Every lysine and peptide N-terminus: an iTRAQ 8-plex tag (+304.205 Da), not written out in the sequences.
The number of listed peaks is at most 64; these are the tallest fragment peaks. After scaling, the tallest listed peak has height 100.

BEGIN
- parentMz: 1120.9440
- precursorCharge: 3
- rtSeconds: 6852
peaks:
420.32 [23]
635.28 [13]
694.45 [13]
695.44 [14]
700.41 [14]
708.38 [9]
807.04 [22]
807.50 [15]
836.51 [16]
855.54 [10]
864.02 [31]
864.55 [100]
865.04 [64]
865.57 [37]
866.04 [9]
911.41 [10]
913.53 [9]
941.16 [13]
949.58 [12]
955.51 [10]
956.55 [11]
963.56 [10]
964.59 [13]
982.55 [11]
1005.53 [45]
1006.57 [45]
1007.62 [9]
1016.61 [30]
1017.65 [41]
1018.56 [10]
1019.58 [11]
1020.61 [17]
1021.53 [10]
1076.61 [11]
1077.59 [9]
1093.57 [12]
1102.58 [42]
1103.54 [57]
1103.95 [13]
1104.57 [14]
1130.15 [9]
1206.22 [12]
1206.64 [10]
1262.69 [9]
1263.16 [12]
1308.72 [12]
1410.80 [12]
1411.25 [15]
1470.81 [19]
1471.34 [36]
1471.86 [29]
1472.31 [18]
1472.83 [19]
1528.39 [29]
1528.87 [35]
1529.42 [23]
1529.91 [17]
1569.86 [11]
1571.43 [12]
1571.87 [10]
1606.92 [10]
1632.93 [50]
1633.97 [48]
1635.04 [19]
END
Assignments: 420.32 (b(1)), 807.04 (b(9)++), 836.51 (y(5)), 864.55 (b(10)++), 949.58 (y(6)), 956.55 (b(12)++), 1020.61 (b(13)++), 1206.22 (b(17)++), 1263.16 (b(18)++), 1470.81 (y(22)++), 1632.93 (y(13)), 1633.97 (y(13) iso1)
Top hit: N[+0.9840]GFIQSLKDDPSQSANVLGEAQK via the M+1 peak
Certainty: tentative
Measured neutral mass: 3359.810 Da (M+1 peak)

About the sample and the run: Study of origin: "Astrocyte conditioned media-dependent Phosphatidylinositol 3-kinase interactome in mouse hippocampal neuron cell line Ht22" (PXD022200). Sample from Mus musculus. Light formalin crosslinking, p85 PI3K immunoprecipitation, urea denaturation, TCEP/4-vinylpyridine, trypsin digest, iTRAQ 8plex, pooled; C18 pH 2 cleanup plus high-pH RP fractions; 260-min nano-LC C18, Orbitrap Fusion SPS-MS3 reporter quantification. Experimental condition: strain: Ht22; material: cells; extract: PI3K p85 immunoprecipitate; mixed channels: astrocyte conditioned media x3, cell-free media x3, blocking-peptide negative control. The proteins had been digested by trypsin. The mass spectrometer used was Orbitrap Fusion, with CID as the fragmentation method. Low-resolution MS/MS; allow 0.5 m/z on fragment masses.